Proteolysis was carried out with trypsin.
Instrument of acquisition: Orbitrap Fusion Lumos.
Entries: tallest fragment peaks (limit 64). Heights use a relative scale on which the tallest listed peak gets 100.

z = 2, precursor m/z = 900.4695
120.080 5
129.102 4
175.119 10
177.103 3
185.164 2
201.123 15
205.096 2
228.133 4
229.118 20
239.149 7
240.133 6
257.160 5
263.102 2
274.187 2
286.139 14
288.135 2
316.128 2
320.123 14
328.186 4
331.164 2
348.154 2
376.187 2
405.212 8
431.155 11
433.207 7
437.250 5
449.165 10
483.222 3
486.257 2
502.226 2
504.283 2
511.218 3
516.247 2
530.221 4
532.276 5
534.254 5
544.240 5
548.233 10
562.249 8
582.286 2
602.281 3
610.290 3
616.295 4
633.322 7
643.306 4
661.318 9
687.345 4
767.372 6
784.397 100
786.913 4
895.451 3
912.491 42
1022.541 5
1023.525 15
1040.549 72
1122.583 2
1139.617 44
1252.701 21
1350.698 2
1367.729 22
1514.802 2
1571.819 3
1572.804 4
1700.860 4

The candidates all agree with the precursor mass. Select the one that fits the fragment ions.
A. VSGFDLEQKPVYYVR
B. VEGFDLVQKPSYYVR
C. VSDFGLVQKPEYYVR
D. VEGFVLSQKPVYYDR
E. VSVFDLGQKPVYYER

Candidate B, VEGFDLVQKPSYYVR.

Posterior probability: 0.99
Peaks accounted for: 120.080 = immonium F; 175.119 = y1; 177.103 = int GF-CO; 201.123 = a2; 205.096 = int GF; 228.133 = int VQ; 229.118 = b2; 257.160 = y2-NH3; 263.102 = int FD; 274.187 = y2; 286.139 = b3; 320.123 = int GFD; 328.186 = int DLV; 348.154 = int PSY; 376.187 = int FDL; 405.212 = a4; 433.207 = b4; 437.250 = y3; 449.165 = int EGFD; 511.218 = int PSYY; 530.221 = b5-H2O; 548.233 = b5; 610.290 = int PSYYV; 633.322 = a6; 643.306 = b6-H2O; 661.318 = b6; 687.345 = y5; 767.372 = y6-NH3; 784.397 = y6; 912.491 = y7; 1022.541 = y8-H2O; 1023.525 = y8-NH3; 1040.549 = y8; 1122.583 = y9-NH3; 1139.617 = y9; 1252.701 = y10; 1350.698 = y11-NH3; 1367.729 = y11; 1514.802 = y12; 1571.819 = y13; 1700.860 = y14